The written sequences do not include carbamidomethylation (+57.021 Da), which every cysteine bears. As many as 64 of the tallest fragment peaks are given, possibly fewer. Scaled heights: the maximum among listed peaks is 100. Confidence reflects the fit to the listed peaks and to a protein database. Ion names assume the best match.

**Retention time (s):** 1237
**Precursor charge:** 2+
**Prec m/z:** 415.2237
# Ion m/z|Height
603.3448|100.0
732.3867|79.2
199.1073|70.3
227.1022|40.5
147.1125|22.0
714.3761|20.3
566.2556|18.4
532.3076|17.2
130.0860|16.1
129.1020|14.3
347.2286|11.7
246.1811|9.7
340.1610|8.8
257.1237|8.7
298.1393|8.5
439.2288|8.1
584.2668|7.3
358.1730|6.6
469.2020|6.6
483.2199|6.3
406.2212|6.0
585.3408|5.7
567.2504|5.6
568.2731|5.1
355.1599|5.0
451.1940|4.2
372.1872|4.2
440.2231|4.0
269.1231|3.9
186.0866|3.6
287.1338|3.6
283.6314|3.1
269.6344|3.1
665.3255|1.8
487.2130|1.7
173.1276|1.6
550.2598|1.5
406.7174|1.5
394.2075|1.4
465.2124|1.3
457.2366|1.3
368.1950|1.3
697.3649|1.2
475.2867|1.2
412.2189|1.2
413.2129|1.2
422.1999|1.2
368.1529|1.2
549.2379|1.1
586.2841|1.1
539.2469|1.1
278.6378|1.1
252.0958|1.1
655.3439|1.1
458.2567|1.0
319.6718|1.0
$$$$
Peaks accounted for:
m/z 147.1125: y1
m/z 246.1811: y2
m/z 347.2286: y3
m/z 475.2867: y4
m/z 532.3076: y5
m/z 603.3448: y6
m/z 732.3867: y7
m/z 227.1022: b2
m/z 298.1393: b3
m/z 355.1599: b4
m/z 483.2199: b5
m/z 584.2668: b6
m/z 129.1020: y1-H2O
m/z 130.0860: y1-NH3
m/z 458.2567: y4-NH3
m/z 714.3761: y7-H2O
m/z 465.2124: b5-H2O
m/z 566.2556: b6-H2O
m/z 665.3255: b7-H2O
m/z 199.1073: a2
m/z 406.2212: precursor-H2O^2+
m/z 186.0866: int. GQ
m/z 257.1237: int. AGQ
m/z 269.1231: int. GQT-H2O
m/z 287.1338: int. GQT
m/z 358.1730: int. AGQT
Leading candidate: PEAGQTVK
Assignment confidence: very strong, 99%
Runners-up: -
Calculated monoisotopic mass: 828.4341 Da | Error: -1.5 ppm | Matched intensity: 85% | Order taken from the database: none

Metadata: Biological source: Homo sapiens. The fragmentation method was HCD.